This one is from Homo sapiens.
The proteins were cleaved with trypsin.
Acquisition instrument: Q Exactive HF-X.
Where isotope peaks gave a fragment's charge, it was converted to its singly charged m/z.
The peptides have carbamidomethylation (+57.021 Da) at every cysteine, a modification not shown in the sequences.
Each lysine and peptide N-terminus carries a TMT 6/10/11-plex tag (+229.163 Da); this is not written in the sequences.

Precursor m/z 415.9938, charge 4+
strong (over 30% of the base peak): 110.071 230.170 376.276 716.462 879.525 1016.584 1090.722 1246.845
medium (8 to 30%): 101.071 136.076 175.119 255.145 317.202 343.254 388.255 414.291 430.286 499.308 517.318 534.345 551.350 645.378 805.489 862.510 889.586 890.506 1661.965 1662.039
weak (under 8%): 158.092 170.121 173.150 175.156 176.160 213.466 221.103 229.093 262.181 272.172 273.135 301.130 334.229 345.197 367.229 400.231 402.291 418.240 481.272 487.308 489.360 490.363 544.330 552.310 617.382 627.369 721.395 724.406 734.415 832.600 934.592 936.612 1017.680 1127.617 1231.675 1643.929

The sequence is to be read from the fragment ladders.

The precursor's neutral mass is 1659.946 Da, given m/z 415.9938 and charge 4+.

For the y series, read from the C-terminus and start from water plus a proton (19.018):
y1 175.119: +156.101 = R
y2 272.172: +97.053 = P
y4 716.462: +444.290 = a gap that fits K(+229.16) + S (order open)
y5 879.525: +163.063 = Y
y6 1016.584: +137.059 = H
y8 1231.675: +215.091 = a gap that fits N + T, or Q + S (order open)
Last y -> MH+ (whole peptide): 429.28 = a gap that fits L/I + S, or T + V, after taking off the terminal +229.16 (order open)

Reading from the N-terminal end, the b series starts at a proton (1.007):
b1 317.202: +316.195 = S with the terminal +229.16
b2 430.286: +113.084 = L/I
b3 517.318: +87.032 = S
b4 645.378: +128.060 = Q

Together the steps give SLSQHY<gap 444.290>PR, with each open stretch written as its mass. I and L are not distinguished.

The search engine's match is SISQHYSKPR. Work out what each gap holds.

444.290 = SK(+229.16) (calculated 444.290)
The peptide's calculated mass is 1659.946 Da.

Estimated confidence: confident, 99%
Ion assignments:
imm. Q 101.071
imm. H 110.071
imm. Y 136.076
y(1)-NH3 158.092
y(1) 175.119
intact tag 230.170
y(2)-NH3 255.145
y(2) 272.172
b(1) 317.202
a(2) 402.291
b(2) 430.286
b(3)-H2O 499.308
b(3) 517.318
a(4) 617.382
b(4)-H2O 627.369
b(4) 645.378
y(4) 716.462
y(5) 879.525
y(6) 1016.584
y(7)-NH3 1127.617
y(8) 1231.675